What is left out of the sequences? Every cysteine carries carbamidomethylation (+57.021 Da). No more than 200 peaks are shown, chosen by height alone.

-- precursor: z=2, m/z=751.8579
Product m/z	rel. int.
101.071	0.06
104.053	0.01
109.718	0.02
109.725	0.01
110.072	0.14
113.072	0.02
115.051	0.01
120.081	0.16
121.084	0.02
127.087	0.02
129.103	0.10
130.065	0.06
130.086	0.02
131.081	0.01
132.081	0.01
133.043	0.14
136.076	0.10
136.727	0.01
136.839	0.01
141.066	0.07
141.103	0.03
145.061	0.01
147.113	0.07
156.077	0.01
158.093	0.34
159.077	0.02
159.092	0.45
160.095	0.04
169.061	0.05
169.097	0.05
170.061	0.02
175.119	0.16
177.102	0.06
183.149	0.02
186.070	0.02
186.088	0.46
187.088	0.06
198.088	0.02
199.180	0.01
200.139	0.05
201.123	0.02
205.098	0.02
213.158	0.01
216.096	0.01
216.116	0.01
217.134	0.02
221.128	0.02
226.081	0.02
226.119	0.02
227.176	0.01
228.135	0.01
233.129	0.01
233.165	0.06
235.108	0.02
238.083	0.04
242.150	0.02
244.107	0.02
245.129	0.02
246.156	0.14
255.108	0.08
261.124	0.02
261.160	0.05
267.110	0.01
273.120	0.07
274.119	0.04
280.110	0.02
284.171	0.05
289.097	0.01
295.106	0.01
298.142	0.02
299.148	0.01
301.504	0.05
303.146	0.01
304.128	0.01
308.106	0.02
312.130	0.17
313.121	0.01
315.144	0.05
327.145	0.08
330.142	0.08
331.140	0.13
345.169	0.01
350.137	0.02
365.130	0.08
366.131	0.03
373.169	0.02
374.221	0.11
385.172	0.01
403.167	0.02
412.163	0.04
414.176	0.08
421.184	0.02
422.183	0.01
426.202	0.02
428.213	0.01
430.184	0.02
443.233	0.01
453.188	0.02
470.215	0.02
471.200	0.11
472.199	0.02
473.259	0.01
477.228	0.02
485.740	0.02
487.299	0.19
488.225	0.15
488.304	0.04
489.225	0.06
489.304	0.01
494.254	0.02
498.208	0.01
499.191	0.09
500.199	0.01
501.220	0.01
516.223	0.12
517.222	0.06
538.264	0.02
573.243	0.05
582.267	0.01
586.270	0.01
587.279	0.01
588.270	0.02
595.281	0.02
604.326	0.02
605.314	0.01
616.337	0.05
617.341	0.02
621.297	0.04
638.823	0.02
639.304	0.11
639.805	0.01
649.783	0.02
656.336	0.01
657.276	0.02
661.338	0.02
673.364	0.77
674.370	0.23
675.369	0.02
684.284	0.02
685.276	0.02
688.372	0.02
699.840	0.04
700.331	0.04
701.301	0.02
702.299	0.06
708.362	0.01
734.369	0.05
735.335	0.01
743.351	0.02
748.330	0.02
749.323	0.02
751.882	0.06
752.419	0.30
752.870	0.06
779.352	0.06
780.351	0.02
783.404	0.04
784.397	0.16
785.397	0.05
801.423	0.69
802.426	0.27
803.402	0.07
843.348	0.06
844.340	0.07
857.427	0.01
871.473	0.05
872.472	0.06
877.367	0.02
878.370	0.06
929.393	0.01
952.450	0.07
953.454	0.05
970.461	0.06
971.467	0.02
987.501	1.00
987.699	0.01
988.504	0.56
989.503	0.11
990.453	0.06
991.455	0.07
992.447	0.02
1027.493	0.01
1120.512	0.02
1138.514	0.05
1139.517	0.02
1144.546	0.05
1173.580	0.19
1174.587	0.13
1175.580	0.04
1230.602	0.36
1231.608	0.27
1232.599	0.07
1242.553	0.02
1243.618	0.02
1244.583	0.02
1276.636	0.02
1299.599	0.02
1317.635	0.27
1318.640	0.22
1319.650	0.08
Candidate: NASGWWQGELQAR
Match confidence: very high
Mods: none
Formula: C66H95N21O20
Explained intensity: 64%
Bonds covered: 10 of 12
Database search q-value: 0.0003
Organism: Gallus gallus
Neutral mass: 1501.701 Da
Peak identities: 101.071 (immonium Q); 131.081 (int(AS-CO)); 141.066 (int(AS-H2O)); 145.061 (int(SG)); 158.093 (a2); 159.077 (int(AS)); 159.092 (immonium W); 160.095 (immonium W M+1); 169.061 (b2-NH3); 175.119 (y1); 186.088 (b2); 198.088 (int(ASG-H2O)); 216.096 (int(ASG)); 242.150 (int(LQ)); 244.107 (int(GW)); 246.156 (y2); 255.108 (b3-H2O); 273.120 (b3); 312.130 (b4-H2O); 315.144 (int(WQ)); 330.142 (b4); 331.140 (int(SGW)); 345.169 (int(WW-CO)); 373.169 (int(WW)); 428.213 (int(QGEL)); 485.740 (y8-NH3 2+); 487.299 (y4); 488.225 (a5); 488.304 (y4 M+1); 489.225 (a5 M+1); 489.304 (y4 M+2); 494.254 (y8 2+); 498.208 (b5-H2O); 499.191 (b5-NH3); 500.199 (b5-NH3 M+1); 516.223 (b5); 517.222 (int(SGWW)); 616.337 (y5); 617.341 (y5 M+1); 656.336 (y6-NH3); 673.364 (y6); 674.370 (y6 M+1); 675.369 (y6 M+2); 684.284 (b6-H2O); 685.276 (b6-NH3); 702.299 (b6); 743.351 (p-NH3 2+); 783.404 (y7-H2O); 784.397 (y7-NH3); 785.397 (y7-NH3 M+1); 801.423 (y7); 802.426 (y7 M+1); 987.501 (y8); 988.504 (y8 M+1); 989.503 (y8 M+2); 1173.580 (y9); 1174.587 (y9 M+1); 1230.602 (y10); 1231.608 (y10 M+1); 1317.635 (y11); 1318.640 (y11 M+1); 1319.650 (y11 M+2)

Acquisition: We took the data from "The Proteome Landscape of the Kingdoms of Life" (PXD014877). The proteins underwent trypsin digestion. Run on Q Exactive, fragmented with HCD.